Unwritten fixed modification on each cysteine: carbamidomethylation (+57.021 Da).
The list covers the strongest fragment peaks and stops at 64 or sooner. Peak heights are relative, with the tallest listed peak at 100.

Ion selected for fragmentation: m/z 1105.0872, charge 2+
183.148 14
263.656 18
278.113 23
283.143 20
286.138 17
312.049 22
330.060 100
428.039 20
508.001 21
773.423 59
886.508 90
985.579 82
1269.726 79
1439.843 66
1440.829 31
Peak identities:
| m/z | ion |
|---|---|
| 773.423 | y8+ |
| 886.508 | y9+ +I |
| 985.579 | y10+ +V |
| 1269.726 | y13+ +NAV |
| 1439.843 | y15+ +GL |
| 278.113 | b2+ +YN |
Proposed peptide: YNIDTYGLNAVVIGASNIVGR, 90%
Formula: C98H157N27O31
Calculated monoisotopic mass: 2208.1539 Da
Mass error: +2.7 ppm
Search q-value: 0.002
Order taken from the database: Y1-N2, I3-Y6, G7-L8, N9-V11, G14-R21

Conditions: The sample was prepared from Klebsiella pneumoniae. Sample conditions: extract: phosphopeptide enrichment. The proteins underwent trypsin digestion. Note that the instrument was TripleTOF 5600.